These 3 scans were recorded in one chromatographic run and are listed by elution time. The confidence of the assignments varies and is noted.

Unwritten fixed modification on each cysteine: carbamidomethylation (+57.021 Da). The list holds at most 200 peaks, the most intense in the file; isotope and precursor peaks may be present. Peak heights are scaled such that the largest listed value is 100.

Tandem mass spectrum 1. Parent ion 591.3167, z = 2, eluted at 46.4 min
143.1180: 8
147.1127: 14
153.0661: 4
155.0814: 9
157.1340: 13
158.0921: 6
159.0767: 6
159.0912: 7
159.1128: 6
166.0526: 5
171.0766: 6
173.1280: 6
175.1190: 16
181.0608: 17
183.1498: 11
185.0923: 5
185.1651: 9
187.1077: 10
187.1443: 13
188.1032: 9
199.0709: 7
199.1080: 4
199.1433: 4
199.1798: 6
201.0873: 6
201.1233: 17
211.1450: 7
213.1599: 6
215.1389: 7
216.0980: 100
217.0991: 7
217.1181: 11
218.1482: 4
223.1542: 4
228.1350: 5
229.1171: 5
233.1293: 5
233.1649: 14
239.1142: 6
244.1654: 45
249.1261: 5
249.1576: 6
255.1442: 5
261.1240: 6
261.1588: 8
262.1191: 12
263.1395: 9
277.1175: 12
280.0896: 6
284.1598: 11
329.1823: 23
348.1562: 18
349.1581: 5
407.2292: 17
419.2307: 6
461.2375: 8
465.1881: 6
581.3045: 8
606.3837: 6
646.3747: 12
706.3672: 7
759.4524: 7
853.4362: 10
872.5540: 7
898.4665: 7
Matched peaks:
y1+: 147.1127
y2+: 244.1654
y3+: 407.2292
b2+: 216.0980
b3+: 329.1823
b2-NH3+: 199.0709
a2+: 188.1032
internal-FEA: 348.1562
internal-LFEA: 461.2375
b2+ M+1: 217.0991
internal-FEA M+1: 349.1581
Suggested sequence: SQLFEAVYPK
How sure: 80%

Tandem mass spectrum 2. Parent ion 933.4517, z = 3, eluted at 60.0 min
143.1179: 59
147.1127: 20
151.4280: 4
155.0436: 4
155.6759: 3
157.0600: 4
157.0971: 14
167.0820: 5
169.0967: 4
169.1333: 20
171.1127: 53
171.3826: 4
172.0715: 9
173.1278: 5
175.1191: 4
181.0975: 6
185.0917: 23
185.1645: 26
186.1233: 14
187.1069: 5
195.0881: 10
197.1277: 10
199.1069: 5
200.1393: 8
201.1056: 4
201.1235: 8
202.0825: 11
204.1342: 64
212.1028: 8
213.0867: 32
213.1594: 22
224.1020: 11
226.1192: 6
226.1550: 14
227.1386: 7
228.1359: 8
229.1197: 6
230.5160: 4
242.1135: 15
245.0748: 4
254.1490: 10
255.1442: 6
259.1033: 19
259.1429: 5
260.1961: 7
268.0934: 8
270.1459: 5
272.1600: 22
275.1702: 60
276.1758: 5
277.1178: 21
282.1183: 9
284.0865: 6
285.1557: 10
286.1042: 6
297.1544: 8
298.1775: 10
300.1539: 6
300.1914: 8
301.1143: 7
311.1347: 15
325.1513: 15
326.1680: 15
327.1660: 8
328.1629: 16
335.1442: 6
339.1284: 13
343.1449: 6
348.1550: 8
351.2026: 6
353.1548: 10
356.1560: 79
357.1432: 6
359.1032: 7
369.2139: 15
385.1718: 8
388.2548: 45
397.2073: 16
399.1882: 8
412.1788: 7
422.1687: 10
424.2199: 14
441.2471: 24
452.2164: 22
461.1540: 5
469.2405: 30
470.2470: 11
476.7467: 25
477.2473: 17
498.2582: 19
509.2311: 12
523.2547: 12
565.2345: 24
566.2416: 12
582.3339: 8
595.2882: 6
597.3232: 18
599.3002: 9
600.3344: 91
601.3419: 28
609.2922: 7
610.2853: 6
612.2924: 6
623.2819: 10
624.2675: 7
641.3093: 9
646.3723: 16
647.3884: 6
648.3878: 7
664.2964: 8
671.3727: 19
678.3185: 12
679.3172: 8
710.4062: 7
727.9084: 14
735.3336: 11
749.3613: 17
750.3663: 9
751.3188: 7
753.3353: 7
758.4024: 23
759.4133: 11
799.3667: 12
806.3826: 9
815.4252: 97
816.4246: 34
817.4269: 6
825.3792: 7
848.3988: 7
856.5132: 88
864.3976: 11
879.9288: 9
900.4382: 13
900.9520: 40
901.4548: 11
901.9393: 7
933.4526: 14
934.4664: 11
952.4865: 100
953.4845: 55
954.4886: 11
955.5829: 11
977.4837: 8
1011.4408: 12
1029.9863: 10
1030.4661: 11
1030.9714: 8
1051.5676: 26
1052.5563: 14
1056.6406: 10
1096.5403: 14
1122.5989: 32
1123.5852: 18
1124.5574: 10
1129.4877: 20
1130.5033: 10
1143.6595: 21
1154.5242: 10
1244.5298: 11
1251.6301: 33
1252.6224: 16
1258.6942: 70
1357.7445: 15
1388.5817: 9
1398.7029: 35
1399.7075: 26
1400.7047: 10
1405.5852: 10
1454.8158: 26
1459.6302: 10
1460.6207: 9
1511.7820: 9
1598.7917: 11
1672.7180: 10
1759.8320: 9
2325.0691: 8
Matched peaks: no assignments
Suggested sequence: no reliable match

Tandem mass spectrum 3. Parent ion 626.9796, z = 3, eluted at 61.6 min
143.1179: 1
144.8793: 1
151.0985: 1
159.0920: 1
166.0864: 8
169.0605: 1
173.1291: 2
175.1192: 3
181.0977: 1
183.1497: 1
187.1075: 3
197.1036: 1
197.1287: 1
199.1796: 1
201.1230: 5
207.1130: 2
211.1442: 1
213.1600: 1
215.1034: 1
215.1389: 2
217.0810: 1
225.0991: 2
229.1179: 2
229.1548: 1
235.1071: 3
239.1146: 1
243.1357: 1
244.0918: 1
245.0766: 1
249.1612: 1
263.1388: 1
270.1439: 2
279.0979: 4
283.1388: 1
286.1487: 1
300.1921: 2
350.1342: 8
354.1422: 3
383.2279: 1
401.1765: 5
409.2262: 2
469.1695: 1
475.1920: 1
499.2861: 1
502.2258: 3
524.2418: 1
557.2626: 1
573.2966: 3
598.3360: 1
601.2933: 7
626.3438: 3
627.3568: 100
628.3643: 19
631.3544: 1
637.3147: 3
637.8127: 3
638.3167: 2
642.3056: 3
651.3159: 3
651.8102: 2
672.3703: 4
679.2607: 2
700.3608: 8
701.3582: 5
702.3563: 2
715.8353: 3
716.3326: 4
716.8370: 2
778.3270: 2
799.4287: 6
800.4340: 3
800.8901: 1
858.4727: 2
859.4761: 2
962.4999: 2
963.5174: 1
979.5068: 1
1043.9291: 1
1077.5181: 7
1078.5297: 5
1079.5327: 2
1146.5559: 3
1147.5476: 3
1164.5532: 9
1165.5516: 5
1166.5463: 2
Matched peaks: no assignments
Suggested sequence: unidentified

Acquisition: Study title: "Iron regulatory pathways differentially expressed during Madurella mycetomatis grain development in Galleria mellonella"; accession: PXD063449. The analysed material came from Madurella mycetomatis. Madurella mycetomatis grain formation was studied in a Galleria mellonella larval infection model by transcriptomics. Digestion protease: trypsin. The measurements used Q Exactive as the mass spectrometer and HCD for fragmentation.